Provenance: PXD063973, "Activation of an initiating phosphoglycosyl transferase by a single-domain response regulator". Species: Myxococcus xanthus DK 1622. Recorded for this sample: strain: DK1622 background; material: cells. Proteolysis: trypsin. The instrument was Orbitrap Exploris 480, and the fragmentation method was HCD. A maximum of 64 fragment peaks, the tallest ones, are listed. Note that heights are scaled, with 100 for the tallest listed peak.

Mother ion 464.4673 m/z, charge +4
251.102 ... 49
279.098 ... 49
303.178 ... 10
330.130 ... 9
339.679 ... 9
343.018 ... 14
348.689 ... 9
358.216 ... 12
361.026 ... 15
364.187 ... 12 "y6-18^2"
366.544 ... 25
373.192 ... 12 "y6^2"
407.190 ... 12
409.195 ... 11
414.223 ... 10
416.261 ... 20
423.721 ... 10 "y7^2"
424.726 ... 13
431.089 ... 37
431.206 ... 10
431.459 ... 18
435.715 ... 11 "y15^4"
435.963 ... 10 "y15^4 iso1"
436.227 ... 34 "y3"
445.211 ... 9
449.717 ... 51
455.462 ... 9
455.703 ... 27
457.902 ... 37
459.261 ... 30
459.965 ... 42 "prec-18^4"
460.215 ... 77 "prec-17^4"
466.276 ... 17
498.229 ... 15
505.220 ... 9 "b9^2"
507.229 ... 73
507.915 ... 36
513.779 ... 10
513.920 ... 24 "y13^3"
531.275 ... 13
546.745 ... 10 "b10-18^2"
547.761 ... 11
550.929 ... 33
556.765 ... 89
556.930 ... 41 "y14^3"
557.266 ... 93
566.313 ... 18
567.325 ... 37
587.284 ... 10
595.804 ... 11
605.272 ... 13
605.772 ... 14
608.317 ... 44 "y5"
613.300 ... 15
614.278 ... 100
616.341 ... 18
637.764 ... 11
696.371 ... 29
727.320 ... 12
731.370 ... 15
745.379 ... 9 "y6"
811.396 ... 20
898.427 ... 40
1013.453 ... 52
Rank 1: DAEHRGDEVTHTAFNR
Conf.: strong
Modifications: none | Chemical formula: C76H115N27O28 | Monoisotopic mass: 1853.8405 Da | Mass error: -0.2 ppm | Share of listed intensity explained: 21% | Cleavages seen: 7 of 15 | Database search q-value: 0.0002 | Protein: Phosphate transport regulator (MXAN_2281, Q1DA21) | Neutral mass: 1853.840 Da | Order not shown by the fragments: H4-V9, T12-A13, F14-R16
Likely interfering peptide: YDVDSDETYRK (3+), giving 279.098 = b2, 466.276 = y3, 567.325 = y4, 696.371 = y5, 811.396 = y6, 898.427 = y7, 1013.453 = y8